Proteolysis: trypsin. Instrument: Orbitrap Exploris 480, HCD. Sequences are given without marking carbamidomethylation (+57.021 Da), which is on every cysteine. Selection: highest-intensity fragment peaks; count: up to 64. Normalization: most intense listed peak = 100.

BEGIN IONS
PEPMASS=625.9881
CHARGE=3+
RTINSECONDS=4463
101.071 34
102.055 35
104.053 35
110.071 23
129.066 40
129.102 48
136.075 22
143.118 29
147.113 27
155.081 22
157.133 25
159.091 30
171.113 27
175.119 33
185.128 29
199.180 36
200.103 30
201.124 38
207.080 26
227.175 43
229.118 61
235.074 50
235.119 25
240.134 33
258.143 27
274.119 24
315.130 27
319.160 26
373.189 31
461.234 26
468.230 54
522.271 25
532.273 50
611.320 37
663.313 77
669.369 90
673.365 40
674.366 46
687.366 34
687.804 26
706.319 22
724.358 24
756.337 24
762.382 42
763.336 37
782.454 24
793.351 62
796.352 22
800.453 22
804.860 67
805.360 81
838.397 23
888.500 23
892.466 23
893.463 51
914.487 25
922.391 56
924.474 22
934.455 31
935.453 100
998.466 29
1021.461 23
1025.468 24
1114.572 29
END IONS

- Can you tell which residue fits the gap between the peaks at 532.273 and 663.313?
  Measured gap 131.040 versus residue mass 131.040: a match to methionine (M).

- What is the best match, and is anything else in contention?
  - KATTVGEINEAVMAAAN[Deamidated]GK [strong]

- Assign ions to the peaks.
  E immonium (102.055) | M immonium (104.053) | y1-H2O (129.102) | y1 (147.113) | int TVG-H2O (240.134) | int TVG (258.143) | int MAA (274.119) | int NEA (315.130) | y3 (319.160) | int AVMA (373.189) | y5 (461.234) | b10(2+) (522.271) | y6 (532.273) | y7 (663.313) | b7 (687.366) | y8 (762.382) | b8 (800.453) | b9 (914.487) | b11 (1114.572)

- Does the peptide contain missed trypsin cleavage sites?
  1 altogether: after K1.

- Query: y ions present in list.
  y1, y3, y5, y6, y7 and y8.

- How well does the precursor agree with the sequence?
  The calculated m/z equals 625.9875; accordingly, the error equals +0.9 ppm.